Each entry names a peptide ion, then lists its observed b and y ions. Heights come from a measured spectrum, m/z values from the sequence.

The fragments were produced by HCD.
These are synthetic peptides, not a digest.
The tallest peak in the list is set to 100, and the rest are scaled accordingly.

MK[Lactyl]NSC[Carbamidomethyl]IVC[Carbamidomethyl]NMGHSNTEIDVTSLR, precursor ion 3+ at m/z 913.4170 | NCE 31
175.119 : 100.0 "y1"
288.203 : 3.3 "y2"
332.164 : 92.7 "b2"
375.235 : 22.3 "y3"
446.207 : 39.9 "b3"
466.756 : 2.7 "y8++"
476.283 : 17.3 "y4"
533.230 : 2.2 "b8++"
533.239 : 20.5 "b4"
574.301 : 4.5 "y10++"
575.351 : 40.9 "y5"
590.251 : 20.5 "b9++"
617.817 : 4.8 "y11++"
690.378 : 22.5 "y6"
780.378 : 8.0 "y14++"
796.328 : 1.7 "b13++"
803.462 : 16.9 "y7"
837.399 : 17.5 "y15++"
932.505 : 10.0 "y8"
1033.552 : 10.4 "y9"
1065.453 : 1.6 "b8"
1147.595 : 7.9 "y10"
1179.495 : 3.6 "b9"
1204.044 : 46.5 "y21++"
1234.627 : 40.2 "y11"
1282.566 : 1.9 "b22++"
1371.686 : 15.3 "y12"
1428.708 : 26.4 "y13"
1559.748 : 1.2 "y14"
1673.791 : 3.4 "y15"

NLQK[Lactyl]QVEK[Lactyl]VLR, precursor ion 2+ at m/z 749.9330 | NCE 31
175.119 : 44.5 "y1"
228.134 : 37.4 "b2"
288.203 : 27.5 "y2"
356.193 : 33.0 "b3"
387.271 : 29.6 "y3"
556.309 : 19.8 "b4"
572.340 : 14.8 "y8++"
587.388 : 24.1 "y4"
636.370 : 3.7 "y9++"
684.367 : 4.6 "b5"
716.430 : 51.6 "y5"
783.436 : 1.2 "b6"
815.499 : 75.0 "y6"
943.557 : 100.0 "y7"
1143.673 : 81.5 "y8"
1271.732 : 48.3 "y9"

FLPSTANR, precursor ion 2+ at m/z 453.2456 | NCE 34
175.119 : 14.1 "y1"
261.160 : 4.8 "b2"
289.162 : 2.2 "y2"
323.169 : 27.9 "y6++"
360.199 : 6.8 "y3"
461.247 : 28.7 "y4"
548.279 : 65.7 "y5"
645.331 : 100.0 "y6"
758.416 : 0.6 "y7"

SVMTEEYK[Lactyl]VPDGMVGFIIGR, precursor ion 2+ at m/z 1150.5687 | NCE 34
175.119 : 4.8 "y1"
187.108 : 4.3 "b2"
232.140 : 5.5 "y2"
318.148 : 2.1 "b3"
345.224 : 4.8 "y3"
419.196 : 2.2 "b4"
458.309 : 3.6 "y4"
548.238 : 1.5 "b5"
605.377 : 0.9 "y5"
662.398 : 6.6 "y6"
676.308 : 1.5 "b11++"
677.281 : 2.5 "b6"
761.467 : 3.4 "y7"
840.344 : 1.8 "b7"
892.507 : 1.1 "y8"
949.529 : 34.1 "y9"
1040.460 : 1.2 "b8"
1064.556 : 2.8 "y10"
1139.529 : 0.9 "b9"
1161.609 : 100.0 "y11"
1260.677 : 25.7 "y12"
1460.793 : 14.8 "y13"
1623.856 : 8.5 "y14"
1752.899 : 4.0 "y15"
1881.942 : 1.8 "y16"

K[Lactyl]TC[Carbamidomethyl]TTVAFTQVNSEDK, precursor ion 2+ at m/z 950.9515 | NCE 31
147.113 : 12.2 "y1"
262.140 : 11.2 "y2"
302.171 : 57.4 "b2"
391.182 : 3.9 "y3"
478.214 : 21.0 "y4"
563.249 : 0.9 "b4"
592.257 : 38.2 "y5"
691.326 : 19.6 "y6"
720.354 : 0.4 "y13++"
755.864 : 3.8 "b13++"
763.365 : 1.4 "b6"
819.384 : 14.7 "y7"
850.893 : 0.6 "y15++"
877.899 : 0.8 "b15++"
920.432 : 43.3 "y8"
1067.500 : 50.1 "y9"
1138.537 : 100.0 "y10"
1237.606 : 40.2 "y11"
1309.646 : 2.2 "b11"
1338.654 : 24.6 "y12"
1439.701 : 17.5 "y13"
1639.763 : 2.7 "b14"

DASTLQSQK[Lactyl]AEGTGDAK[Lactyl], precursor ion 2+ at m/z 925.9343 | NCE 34
187.071 : 19.1 "b2"
219.134 : 100.0 "y1"
274.103 : 8.9 "b3"
290.171 : 54.4 "y2"
375.151 : 5.8 "b4"
405.198 : 3.0 "y3"
462.219 : 6.0 "y4"
488.235 : 5.9 "b5"
563.267 : 6.2 "y5"
616.294 : 5.6 "b6"
620.289 : 15.8 "y6"
703.326 : 3.7 "b7"
749.331 : 7.6 "y7"
820.368 : 4.4 "y8"
1031.500 : 3.3 "b9"

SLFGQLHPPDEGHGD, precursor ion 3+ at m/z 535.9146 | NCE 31
134.045 : 0.9 "y1"
191.066 : 2.9 "y2"
201.123 : 48.1 "b2"
328.125 : 11.4 "y3"
348.192 : 1.4 "b3"
363.638 : 0.2 "y7++"
385.147 : 3.6 "y4"
412.164 : 6.3 "y8++"
480.694 : 7.5 "y9++"
514.189 : 10.6 "y5"
533.272 : 0.3 "b5"
537.236 : 2.1 "y10++"
601.265 : 5.0 "y11++"
629.216 : 3.6 "y6"
629.776 : 30.1 "y12++"
703.310 : 51.9 "y13++"
726.269 : 11.2 "y7"
759.852 : 0.1 "y14++"
783.415 : 0.8 "b7"
823.322 : 100.0 "y8"
960.381 : 8.2 "y9"
1073.465 : 1.6 "y10"
1278.611 : 0.1 "b12"

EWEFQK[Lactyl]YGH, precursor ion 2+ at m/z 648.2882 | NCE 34
156.077 : 82.9 "y1"
213.098 : 100.0 "y2"
316.129 : 26.4 "b2"
376.162 : 100.0 "y3"
426.206 : 4.7 "y6++"
445.172 : 6.1 "b3"
576.278 : 85.4 "y4"
704.336 : 17.1 "y5"
851.405 : 64.5 "y6"
980.447 : 35.6 "y7"

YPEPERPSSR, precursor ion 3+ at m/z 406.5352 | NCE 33
175.119 : 10.2 "y1"
223.622 : 0.8 "y4++"
261.123 : 1.9 "b2"
262.151 : 1.0 "y2"
301.672 : 8.8 "y5++"
349.183 : 1.1 "y3"
366.193 : 2.0 "y6++"
390.166 : 0.4 "b3"
414.720 : 100.0 "y7++"
446.236 : 16.5 "y4"
479.241 : 24.4 "y8++"
527.767 : 48.3 "y9++"
602.337 : 0.8 "y5"
731.379 : 0.3 "y6"
828.432 : 2.0 "y7"
957.475 : 0.4 "y8"

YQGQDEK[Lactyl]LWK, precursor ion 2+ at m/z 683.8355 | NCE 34
147.113 : 22.6 "y1"
292.129 : 33.2 "b2"
333.192 : 32.7 "y2"
349.151 : 8.2 "b3"
446.276 : 20.1 "y3"
477.209 : 3.3 "b4"
538.275 : 2.6 "y8++"
602.304 : 1.9 "y9++"
646.392 : 12.4 "y4"
775.435 : 14.1 "y5"
890.462 : 21.8 "y6"
1018.520 : 5.8 "y7"
1075.542 : 100.0 "y8"
1203.600 : 3.5 "y9"

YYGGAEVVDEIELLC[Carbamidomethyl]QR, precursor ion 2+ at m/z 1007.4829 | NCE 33
175.119 : 78.9 "y1"
327.134 : 11.1 "b2"
463.208 : 31.3 "y3"
576.292 : 23.7 "y4"
689.376 : 35.5 "y5"
818.419 : 31.4 "y6"
931.503 : 29.0 "y7"
1060.546 : 37.9 "y8"
1175.573 : 60.9 "y9"
1274.641 : 100.0 "y10"
1373.709 : 27.1 "y11"
1502.752 : 21.6 "y12"
1687.832 : 20.8 "y15"

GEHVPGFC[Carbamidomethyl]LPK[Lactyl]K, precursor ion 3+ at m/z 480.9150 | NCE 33
147.113 : 5.0 "y1"
187.071 : 0.8 "b2"
222.644 : 5.3 "y3++"
324.130 : 30.8 "b3"
347.229 : 21.9 "y2"
362.674 : 3.8 "b7++"
423.199 : 34.0 "b4"
444.282 : 100.0 "y3"
520.251 : 1.2 "b5"
557.366 : 17.0 "y4"
577.273 : 11.7 "b6"
724.341 : 11.9 "b7"

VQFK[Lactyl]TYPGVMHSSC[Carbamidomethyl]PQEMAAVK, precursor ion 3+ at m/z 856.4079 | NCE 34
147.113 : 32.2 "y1"
228.134 : 100.0 "b2"
246.181 : 15.7 "y2"
317.218 : 15.7 "y3"
375.203 : 18.8 "b3"
388.255 : 16.0 "y4"
519.296 : 6.3 "y5"
873.450 : 27.5 "y8"
1126.003 : 11.8 "b19++"

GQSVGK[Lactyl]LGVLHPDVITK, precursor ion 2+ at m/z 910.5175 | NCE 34
147.113 : 14.2 "y1"
186.087 : 37.1 "b2"
248.160 : 36.0 "y2"
273.119 : 33.2 "b3"
361.245 : 15.7 "y3"
372.188 : 5.2 "b4"
460.313 : 15.8 "y4"
539.816 : 2.1 "y10++"
575.340 : 4.9 "y5"
629.325 : 3.7 "b6"
672.393 : 100.0 "y6"
696.417 : 5.3 "y12++"
724.927 : 8.1 "y13++"
742.409 : 4.1 "b7"
774.461 : 4.1 "y14++"
799.431 : 2.0 "b8"
809.452 : 30.8 "y7"
817.977 : 2.6 "y15++"
898.499 : 3.0 "b9"
922.536 : 22.0 "y8"
1021.604 : 8.9 "y9"
1078.625 : 78.1 "y10"
1148.642 : 14.6 "b11"
1191.710 : 52.7 "y11"
1360.722 : 5.9 "b13"
1391.826 : 9.2 "y12"
1448.847 : 44.7 "y13"
1459.790 : 5.8 "b14"
1547.916 : 5.0 "y14"
1572.874 : 5.2 "b15"
1634.948 : 5.2 "y15"